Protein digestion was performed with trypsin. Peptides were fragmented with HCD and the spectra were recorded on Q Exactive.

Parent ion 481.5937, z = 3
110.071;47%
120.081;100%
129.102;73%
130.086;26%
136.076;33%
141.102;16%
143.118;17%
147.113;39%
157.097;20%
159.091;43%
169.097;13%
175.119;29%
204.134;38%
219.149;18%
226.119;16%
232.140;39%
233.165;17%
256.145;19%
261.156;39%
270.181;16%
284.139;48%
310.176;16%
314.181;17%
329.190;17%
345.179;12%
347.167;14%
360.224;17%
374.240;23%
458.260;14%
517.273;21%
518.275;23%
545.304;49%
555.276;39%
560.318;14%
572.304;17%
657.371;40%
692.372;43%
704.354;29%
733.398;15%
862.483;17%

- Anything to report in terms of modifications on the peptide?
  Negative.

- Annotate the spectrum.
  - y1 +K, 147.113
- y2 +N, 261.156
- y3 +I, 374.240
- y4 +W, 560.318
- y5 +P, 657.371
- y5²⁺, 329.190
- b3 +KTD, 345.179
- b4 +L, 458.260
- b5 +N, 572.304
- y1-H2O, 129.102
- y1-NH3, 130.086
- b5-NH3, 555.276
- Imm-W, 159.091

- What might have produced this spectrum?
  KTDLNVDPWINK
Confidence in the match: 0.99

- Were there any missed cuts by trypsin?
  1 (after K1).